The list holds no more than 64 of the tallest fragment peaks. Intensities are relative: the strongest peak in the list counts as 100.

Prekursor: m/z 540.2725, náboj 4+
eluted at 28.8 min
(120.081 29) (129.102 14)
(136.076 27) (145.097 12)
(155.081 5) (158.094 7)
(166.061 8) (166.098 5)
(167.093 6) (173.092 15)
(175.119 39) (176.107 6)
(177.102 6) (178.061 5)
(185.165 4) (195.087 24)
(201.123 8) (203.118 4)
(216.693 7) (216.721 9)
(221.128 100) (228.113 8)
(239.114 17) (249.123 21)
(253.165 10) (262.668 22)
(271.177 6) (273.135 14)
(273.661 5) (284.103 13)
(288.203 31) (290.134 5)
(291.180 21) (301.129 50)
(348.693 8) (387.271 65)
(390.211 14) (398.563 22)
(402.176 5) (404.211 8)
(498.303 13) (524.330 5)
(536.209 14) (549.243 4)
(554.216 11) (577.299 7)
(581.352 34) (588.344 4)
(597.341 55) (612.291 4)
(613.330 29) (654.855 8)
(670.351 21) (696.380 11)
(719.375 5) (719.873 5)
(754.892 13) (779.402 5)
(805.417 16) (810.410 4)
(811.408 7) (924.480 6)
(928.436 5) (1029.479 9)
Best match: TFYHTAEDIRIDDGHVLR
Estimated confidence: near certain
PTMs: none | Chemical formula: C95H144N28O30 | Calculated monoisotopic mass: 2157.0603 Da | Precursor error: +0.3 ppm | Intensity explained: 74% | Source protein: Cyanovirin-N domain-containing protein (AA0117_g3940, A0A4Q4NM24) | Position in protein: 2-19 | Measured neutral mass: 2157.061 Da
Matched peaks: 221.128 a2; 387.271 y3; 597.341 y10^2; 301.129 internal YH; 175.119 y1; 581.352 y5; 288.203 y2; 120.081 imm F; 136.076 imm Y; 195.087 internal GH; 262.668 y4^2; 398.563 y10^3; 249.123 b2; 291.180 y5^2; 239.114 internal HT; 805.417 y14^2; 173.092 internal TA; 273.135 internal YH-CO; 498.303 internal DIRI; 754.892 y13^2; 145.097 internal TA-CO; 696.380 y6; 348.693 y6^2; 654.855 y11^2; 811.408 y7; 158.094 y1-NH3; 167.093 internal GH-CO; 271.177 y2-NH3; 524.330 y4; 719.873 y12^2 M+1; 719.375 y12^2; 402.176 internal YHT; 155.081 internal TA-H2O; 549.243 b4

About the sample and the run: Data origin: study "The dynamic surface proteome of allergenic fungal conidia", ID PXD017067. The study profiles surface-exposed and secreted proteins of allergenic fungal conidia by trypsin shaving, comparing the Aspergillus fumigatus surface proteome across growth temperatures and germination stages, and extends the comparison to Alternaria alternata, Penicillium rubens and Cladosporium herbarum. Conditions of this sample: organism: Alternaria alternata; material: resting conidia. Cleaved with trypsin. Acquisition was done on Q Exactive.